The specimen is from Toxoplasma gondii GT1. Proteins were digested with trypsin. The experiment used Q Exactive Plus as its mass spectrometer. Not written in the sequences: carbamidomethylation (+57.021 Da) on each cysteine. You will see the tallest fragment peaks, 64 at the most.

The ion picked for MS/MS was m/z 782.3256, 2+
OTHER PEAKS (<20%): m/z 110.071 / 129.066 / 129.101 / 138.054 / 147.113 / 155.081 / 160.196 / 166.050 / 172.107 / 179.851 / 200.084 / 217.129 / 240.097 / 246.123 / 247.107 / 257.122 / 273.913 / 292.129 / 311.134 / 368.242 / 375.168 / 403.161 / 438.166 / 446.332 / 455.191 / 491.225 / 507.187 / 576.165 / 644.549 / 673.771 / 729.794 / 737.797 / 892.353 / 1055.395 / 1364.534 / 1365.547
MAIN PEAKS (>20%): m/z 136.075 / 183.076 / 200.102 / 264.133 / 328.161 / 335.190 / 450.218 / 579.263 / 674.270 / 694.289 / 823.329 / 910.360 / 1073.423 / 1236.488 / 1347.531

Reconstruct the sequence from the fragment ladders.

The neutral mass of the precursor (m/z 782.3256, 2+) is 1562.637 Da.

For the y series, read from the C-terminus and start from water plus a proton (19.018):
y1 147.113: +128.095 = K
y3 335.190: +188.077 = a gap that fits G + M, or S + T (order open)
y4 450.218: +115.028 = D
y5 579.263: +129.045 = E
y6 694.289: +115.026 = D
y7 823.329: +129.040 = E
y8 910.360: +87.031 = S
y9 1073.423: +163.063 = Y
y10 1236.488: +163.065 = Y
y11 1364.534: +128.046 = Q
Final y -> MH+: 199.11 = a gap that fits A + Q (order open)

b ladder (N-terminus first), start = proton (1.007):
b2 200.102: +199.095 = a gap that fits A + Q (order open)
b3 328.161: +128.059 = Q
b4 491.225: +163.064 = Y

So far the sequence reads <gap 199.095>QYYSEDED<gap 188.077>K, with masses in place of the unread parts.

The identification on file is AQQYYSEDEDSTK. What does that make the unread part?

199.095: AQ, 199.096 by calculation
188.077: ST, 188.080 by calculation
The peptide's calculated mass is 1562.637 Da.

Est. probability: 99%
Marked peaks: 147.113 -> y1 | 335.190 -> y3 | 450.218 -> y4 | 579.263 -> y5 | 694.289 -> y6 | 823.329 -> y7 | 910.360 -> y8 | 1073.423 -> y9 | 1236.488 -> y10 | 1364.534 -> y11 | 200.102 -> b2 | 328.161 -> b3 | 491.225 -> b4 | 129.101 -> y1-H2O | 403.161 -> y7-H2O++ | 892.353 -> y8-H2O | 1347.531 -> y11-NH3 | 673.771 -> y11-H2O++ | 674.270 -> y11-NH3++ | 737.797 -> y12-H2O++ | 183.076 -> b2-NH3 | 311.134 -> b3-NH3 | 172.107 -> a2 | 257.122 -> int QQ | 264.133 -> int QY-CO | 292.129 -> int QY | 455.191 -> int QYY | 136.075 -> Imm-Y | 1365.547 -> y11 isotope